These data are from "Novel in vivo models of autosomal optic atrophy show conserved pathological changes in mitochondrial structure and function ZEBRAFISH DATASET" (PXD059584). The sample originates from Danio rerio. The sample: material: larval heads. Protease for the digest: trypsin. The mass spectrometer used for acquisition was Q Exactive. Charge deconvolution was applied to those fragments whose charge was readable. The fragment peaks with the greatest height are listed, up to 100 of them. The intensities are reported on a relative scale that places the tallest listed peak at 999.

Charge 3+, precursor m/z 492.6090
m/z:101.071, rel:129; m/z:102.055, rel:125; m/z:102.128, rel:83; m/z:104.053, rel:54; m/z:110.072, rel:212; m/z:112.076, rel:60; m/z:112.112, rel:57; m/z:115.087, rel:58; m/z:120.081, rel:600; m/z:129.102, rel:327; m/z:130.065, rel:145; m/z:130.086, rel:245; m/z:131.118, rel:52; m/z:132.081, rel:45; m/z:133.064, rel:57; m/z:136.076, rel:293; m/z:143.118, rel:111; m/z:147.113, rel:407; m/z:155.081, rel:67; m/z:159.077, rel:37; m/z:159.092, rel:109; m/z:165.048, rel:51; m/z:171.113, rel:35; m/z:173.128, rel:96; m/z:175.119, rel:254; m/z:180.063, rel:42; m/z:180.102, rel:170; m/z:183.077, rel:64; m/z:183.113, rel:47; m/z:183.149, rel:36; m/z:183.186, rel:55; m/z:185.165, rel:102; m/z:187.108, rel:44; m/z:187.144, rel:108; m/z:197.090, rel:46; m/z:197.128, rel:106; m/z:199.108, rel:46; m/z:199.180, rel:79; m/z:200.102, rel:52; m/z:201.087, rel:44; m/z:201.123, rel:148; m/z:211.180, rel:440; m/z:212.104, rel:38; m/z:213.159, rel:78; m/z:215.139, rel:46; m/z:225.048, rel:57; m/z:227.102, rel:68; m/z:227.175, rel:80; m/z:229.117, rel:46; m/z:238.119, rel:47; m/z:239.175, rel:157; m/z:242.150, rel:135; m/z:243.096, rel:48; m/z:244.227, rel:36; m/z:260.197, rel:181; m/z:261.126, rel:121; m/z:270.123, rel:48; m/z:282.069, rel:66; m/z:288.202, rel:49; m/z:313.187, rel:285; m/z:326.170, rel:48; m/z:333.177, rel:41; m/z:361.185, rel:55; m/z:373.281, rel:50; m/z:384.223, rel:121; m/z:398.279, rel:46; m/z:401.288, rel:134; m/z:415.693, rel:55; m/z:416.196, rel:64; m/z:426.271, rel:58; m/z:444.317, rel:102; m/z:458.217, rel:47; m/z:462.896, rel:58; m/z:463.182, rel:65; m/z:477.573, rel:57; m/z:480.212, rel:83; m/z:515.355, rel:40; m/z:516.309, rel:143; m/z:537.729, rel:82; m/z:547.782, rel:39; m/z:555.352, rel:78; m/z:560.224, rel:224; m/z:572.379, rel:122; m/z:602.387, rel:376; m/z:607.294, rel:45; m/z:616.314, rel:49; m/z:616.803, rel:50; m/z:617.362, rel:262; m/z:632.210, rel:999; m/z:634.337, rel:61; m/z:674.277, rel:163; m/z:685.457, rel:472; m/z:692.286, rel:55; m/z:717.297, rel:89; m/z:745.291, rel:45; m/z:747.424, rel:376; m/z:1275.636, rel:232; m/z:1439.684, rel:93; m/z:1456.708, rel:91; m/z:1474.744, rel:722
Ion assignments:
mz,ion
685.457,y6
147.113,y1
129.102,y1-H2O
130.086,y1-NH3
260.197,y2
674.277,b6-H2O
101.071,Imm-Q
572.379,y5
261.126,b2
187.144,y3++
197.128,b2-CH4SO
444.317,y4
555.352,y5-NH3
463.182,b4
692.286,b6
104.053,Imm-M
373.281,y3
First choice: LM[Oxidation]SDQTVIQALLK [high]
Modifications: oxidation on M2
Monoisotopic mass: 1474.8065 Da
Error: -0.9 ppm
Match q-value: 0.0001
Organism: Danio rerio